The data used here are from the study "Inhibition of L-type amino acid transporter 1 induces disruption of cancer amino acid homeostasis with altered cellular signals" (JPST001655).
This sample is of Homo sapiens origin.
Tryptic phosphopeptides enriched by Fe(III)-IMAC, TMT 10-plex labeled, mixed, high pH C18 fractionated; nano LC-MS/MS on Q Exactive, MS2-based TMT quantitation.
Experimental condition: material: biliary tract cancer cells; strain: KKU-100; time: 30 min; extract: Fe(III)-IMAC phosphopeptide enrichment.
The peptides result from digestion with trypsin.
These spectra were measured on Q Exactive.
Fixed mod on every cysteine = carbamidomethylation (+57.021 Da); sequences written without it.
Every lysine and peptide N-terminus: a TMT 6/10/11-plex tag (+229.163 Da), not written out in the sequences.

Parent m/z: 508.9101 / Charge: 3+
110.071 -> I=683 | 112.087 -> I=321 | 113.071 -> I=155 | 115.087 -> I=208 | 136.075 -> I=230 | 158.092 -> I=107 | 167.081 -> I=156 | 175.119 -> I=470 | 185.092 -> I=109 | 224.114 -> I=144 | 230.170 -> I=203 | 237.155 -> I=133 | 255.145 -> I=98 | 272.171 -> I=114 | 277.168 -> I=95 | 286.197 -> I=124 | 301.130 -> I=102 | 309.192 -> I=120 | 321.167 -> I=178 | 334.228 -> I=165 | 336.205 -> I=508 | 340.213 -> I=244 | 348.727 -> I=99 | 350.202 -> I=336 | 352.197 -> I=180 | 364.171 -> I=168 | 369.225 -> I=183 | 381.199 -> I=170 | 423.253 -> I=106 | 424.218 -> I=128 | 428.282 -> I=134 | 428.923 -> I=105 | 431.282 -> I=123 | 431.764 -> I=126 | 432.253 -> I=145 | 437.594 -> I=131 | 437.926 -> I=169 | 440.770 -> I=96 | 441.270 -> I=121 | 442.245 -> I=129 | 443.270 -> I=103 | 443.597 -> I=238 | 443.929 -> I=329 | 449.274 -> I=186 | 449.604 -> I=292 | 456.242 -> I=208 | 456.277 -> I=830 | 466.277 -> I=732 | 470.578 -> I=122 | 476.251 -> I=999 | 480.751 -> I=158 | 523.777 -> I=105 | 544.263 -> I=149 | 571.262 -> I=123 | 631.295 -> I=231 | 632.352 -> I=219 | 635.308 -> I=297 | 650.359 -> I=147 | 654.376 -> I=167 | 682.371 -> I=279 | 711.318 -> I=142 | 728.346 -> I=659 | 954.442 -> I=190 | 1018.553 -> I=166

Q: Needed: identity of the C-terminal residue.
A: It is arginine (R).

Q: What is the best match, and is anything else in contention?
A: SRPEPSYHS[Phospho]R (prob. 99%)

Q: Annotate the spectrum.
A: {"Imm-H": 110.071, "Imm-R-NH3": 112.087, "Imm-Y": 136.075, "y1-NH3": 158.092, "internal PS-H2O": 167.081, "y1": 175.119, "internal PS": 185.092, "cleaved tag": 230.170, "b2 2+": 237.155, "b3-NH3 2+": 277.168, "internal YH": 301.130, "b4 2+": 350.202, "y3-H3PO4": 381.199, "b6 2+": 442.245, "b2-NH3": 456.277, "parent-H3PO4 3+": 476.251, "b7 2+": 523.777, "y4-H3PO4": 544.263, "y5-H3PO4": 631.295, "b4-NH3": 682.371, "y6-H3PO4": 728.346, "y8-H3PO4": 954.442}

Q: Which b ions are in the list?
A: b2, b4, b6 and b7.

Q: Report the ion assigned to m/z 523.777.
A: Peak at m/z 523.777, assigned b7 2+: the first 7 residues (SRPEPSY), charge 2+.